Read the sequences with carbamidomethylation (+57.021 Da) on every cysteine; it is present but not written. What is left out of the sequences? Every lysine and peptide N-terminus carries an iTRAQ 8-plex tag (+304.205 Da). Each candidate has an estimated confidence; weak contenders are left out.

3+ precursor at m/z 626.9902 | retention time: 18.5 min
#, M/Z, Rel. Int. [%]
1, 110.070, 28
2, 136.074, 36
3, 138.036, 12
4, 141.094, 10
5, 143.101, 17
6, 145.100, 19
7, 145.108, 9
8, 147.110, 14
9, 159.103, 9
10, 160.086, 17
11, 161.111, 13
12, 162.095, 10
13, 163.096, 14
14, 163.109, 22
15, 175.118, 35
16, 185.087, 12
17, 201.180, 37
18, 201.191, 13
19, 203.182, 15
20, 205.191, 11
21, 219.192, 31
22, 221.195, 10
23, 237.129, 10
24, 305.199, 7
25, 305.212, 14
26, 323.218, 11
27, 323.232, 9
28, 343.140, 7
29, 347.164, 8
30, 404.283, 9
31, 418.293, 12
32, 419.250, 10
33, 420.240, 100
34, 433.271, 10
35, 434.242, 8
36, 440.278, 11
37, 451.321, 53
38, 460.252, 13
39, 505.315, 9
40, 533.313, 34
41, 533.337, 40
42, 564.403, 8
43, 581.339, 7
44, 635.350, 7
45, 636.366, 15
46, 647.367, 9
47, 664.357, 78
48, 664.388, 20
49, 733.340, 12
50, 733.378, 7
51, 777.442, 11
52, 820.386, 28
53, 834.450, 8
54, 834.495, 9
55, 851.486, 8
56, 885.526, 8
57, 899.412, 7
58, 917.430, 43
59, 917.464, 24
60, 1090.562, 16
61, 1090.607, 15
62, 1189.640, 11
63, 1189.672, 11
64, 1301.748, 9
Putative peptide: DLMIGQPSGSEIGDR - 0.99
Modified residues: only the fixed ones | Mass error: +1.5 ppm | Share of listed intensity explained: 36% | Bond coverage: 11 of 14 | Residues whose order the peaks leave open: G9-E11, G13-D14
Peak labels: b1 = 420.24, b3 = 664.36, y9 = 917.43, y1 = 175.12, b2 = 533.31, y8 = 820.39, a3 = 636.37, cleaved tag = 305.21, y4 = 460.25, y7 = 733.34, b4 = 777.44, y3 = 347.16, b5 = 834.45, y9-18 = 899.41

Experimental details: The sample under study is from Arachis hypogaea. The sample: run type: fraction series; material: shell; extract: high-pH reversed-phase peptide fraction; itraq channels: mixed treatment conditions. enzyme=trypsin. Instrument for these spectra: TripleTOF 5600.